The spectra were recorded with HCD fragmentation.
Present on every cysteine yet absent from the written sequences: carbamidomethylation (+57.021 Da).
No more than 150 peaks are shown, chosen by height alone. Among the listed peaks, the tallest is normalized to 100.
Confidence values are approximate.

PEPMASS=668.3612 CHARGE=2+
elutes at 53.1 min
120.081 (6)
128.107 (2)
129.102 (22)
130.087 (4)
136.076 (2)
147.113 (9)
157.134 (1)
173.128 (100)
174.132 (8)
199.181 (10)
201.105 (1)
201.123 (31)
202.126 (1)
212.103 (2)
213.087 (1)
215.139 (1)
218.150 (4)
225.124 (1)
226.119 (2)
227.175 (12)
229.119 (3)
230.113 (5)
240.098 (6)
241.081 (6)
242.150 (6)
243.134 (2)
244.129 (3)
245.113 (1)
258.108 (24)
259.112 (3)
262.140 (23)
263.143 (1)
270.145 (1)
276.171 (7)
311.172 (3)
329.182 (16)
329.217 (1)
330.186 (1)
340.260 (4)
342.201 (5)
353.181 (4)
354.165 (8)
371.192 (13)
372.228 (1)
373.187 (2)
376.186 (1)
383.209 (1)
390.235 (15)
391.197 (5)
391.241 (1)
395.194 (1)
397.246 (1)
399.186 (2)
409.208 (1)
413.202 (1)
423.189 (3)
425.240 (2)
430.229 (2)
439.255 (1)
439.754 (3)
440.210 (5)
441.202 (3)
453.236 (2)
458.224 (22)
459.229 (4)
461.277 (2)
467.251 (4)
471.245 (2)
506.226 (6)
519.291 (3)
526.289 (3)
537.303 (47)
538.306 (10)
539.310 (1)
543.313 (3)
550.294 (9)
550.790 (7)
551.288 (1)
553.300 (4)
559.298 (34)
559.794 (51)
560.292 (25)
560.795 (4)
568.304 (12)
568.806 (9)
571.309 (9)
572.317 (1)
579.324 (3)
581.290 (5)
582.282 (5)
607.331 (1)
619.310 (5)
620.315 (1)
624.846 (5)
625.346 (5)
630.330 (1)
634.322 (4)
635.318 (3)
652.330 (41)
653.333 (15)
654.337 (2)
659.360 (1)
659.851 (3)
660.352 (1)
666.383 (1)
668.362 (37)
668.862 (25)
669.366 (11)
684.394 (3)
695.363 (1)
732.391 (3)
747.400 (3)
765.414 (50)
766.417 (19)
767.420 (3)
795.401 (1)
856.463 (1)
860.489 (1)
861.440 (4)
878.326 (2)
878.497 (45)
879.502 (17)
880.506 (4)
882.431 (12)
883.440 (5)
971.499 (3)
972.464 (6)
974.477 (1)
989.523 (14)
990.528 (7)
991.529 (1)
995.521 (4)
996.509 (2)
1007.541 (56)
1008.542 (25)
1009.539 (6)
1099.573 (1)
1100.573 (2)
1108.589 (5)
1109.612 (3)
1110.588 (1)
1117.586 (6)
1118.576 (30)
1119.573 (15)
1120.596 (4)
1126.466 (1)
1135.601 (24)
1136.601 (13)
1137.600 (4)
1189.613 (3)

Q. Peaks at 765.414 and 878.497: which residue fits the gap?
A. Subtraction gives 113.083, which matches the residue mass of leucine or isoleucine (L/I) (113.084).

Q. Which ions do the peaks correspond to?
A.
- 120.081: F immonium
- 129.102: y1-H2O+
- 130.087: y1-NH3+
- 147.113: y1+
- 173.128: a2+
- 174.132: a2+ isotope
- 199.181: int. LL-CO
- 201.123: b2+
- 202.126: b2+ isotope
- 215.139: int. EL-CO
- 225.124: int. EL-H2O
- 227.175: int. LL
- 229.119: int. LD
- 230.113: int. QE-CO
- 240.098: int. QE-H2O
- 242.150: int. LQ
- 243.134: int. EL
- 244.129: y2-H2O+
- 245.113: y2-NH3+
- 258.108: int. QE
- 259.112: int. QE isotope
- 262.140: y2+
- 263.143: y2+ isotope
- 276.171: int. FK
- 311.172: b3-H2O+
- 329.182: b3+
- 330.186: b3+ isotope
- 342.201: int. LLD
- 353.181: int. LQE-H2O
- 371.192: int. LQE
- 372.228: y3-H2O+
- 376.186: int. LDF
- 383.209: y6++
- 390.235: y3+
- 391.197: int. DFK
- 391.241: y3+ isotope
- 430.229: a4+
- 439.754: y7++
- 440.210: b4-H2O+
- 441.202: b4-NH3+
- 458.224: b4+
- 459.229: b4+ isotope
- 471.245: int. ELLD
- 506.226: int. DFKD
- 519.291: y4-H2O+
- 537.303: y4+
- 538.306: y4+ isotope
- 539.310: y4+ 2nd isotope
- 543.313: a5+
- 553.300: b5-H2O+
- 559.298: y9-H2O++
- 559.794: y9-NH3++
- 560.292: y9-NH3++ isotope
- 560.795: y9-NH3++ 2nd isotope
- 568.304: y9++
- 568.806: y9++ isotope
- 571.309: b5+
- 572.317: b5+ isotope
- 624.846: y10++
- 625.346: y10++ isotope
- 634.322: y5-H2O+
- 652.330: y5+
- 653.333: y5+ isotope
- 654.337: y5+ 2nd isotope
- 659.360: precursor-H2O++
- 659.851: precursor-NH3++
- 660.352: precursor-NH3++ isotope
- 666.383: b6-H2O+
- 668.362: precursor++
- 668.862: precursor++ isotope
- 669.366: precursor++ 2nd isotope
- 684.394: b6+
- 747.400: y6-H2O+
- 765.414: y6+
- 766.417: y6+ isotope
- 767.420: y6+ 2nd isotope
- 860.489: y7-H2O+
- 878.497: y7+
- 879.502: y7+ isotope
- 880.506: y7+ 2nd isotope
- 989.523: y8-H2O+
- 990.528: y8-H2O+ isotope
- 991.529: y8-H2O+ 2nd isotope
- 1007.541: y8+
- 1008.542: y8+ isotope
- 1009.539: y8+ 2nd isotope
- 1117.586: y9-H2O+
- 1118.576: y9-NH3+
- 1119.573: y9-NH3+ isotope
- 1135.601: y9+
- 1136.601: y9+ isotope
- 1137.600: y9+ 2nd isotope
- 1189.613: b10+

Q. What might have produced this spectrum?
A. {"SLQELLDFKDK": "99%"}